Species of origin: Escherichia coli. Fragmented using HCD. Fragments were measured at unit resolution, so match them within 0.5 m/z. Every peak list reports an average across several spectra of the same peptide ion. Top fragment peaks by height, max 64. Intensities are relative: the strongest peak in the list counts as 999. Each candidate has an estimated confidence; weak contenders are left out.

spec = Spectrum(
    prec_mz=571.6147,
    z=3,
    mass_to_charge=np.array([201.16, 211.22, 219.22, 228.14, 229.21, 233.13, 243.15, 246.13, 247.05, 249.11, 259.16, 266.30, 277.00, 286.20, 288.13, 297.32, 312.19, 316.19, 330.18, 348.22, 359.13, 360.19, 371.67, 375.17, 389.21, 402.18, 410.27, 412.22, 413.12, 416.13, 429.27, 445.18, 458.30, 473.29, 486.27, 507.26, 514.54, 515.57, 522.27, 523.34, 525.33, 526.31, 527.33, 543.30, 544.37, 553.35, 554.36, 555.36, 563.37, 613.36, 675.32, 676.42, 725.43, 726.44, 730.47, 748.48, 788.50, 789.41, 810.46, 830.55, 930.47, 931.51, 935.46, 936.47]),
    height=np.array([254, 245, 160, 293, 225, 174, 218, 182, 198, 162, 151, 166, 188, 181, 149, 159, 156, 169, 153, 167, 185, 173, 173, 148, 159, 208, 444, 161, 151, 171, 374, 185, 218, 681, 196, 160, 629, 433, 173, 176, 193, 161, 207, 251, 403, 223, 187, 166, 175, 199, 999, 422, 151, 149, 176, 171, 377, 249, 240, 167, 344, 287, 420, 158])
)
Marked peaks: 266.30 [y2]; 429.27 [y3]; 544.37 [y4]; 675.32 [y5]; 788.50 [y6]; 935.46 [y7]; 246.13 [b3]; 522.27 [b5]; 412.22 [y3-NH3]; 375.17 [b4-H2O]; 676.42 [y5 iso1]; 789.41 [y6 iso1]; 936.47 [y7 iso1]
What it could be:
  SSAFEAGQFIMDYL[Label:13C(6)]K 0.99
Formula: C72[13C]6H115N17O24S | Calculated mass: 1711.8223 Da | Intensity explained: 27% | Source protein: Molybdopterin synthase catalytic subunit (moaE, P30749) | Residues: 105-119 | Order not shown by the fragments: S1-A3, F4-E5, A6-Q8, L14-K15